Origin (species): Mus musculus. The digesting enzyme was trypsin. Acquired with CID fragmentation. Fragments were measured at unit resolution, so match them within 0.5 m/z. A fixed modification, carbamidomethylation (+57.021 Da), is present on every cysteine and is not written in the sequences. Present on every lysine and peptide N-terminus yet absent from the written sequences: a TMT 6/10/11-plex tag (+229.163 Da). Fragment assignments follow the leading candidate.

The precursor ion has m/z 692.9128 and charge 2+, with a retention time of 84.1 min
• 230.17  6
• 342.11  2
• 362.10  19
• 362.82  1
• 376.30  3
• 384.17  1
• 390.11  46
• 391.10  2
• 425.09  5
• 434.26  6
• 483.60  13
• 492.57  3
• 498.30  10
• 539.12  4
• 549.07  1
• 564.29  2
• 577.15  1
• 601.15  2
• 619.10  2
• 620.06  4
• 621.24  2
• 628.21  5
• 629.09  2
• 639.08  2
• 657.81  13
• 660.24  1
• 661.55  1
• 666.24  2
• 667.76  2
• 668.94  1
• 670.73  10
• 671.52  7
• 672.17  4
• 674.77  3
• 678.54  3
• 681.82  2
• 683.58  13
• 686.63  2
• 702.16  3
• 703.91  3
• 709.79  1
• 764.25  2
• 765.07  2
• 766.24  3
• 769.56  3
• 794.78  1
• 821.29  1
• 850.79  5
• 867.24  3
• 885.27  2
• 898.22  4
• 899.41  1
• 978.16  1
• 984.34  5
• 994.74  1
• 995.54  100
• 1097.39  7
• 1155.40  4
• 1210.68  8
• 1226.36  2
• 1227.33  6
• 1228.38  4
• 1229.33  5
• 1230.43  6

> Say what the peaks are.
y9 (995.54), y9++ (498.30), b1 (390.11), b6 (885.27), b7 (984.34), b8 (1097.39), b9 (1210.68), b5-H2O (766.24), b6-H2O (867.24), a1 (362.10), b1 isotope (391.10)

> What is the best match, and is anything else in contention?
CPPVTTVLIR
Confidence in the match: firm, 99%

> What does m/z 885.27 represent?
m/z 885.27 is b6: the first 6 residues (CPPVTT), charge 1+.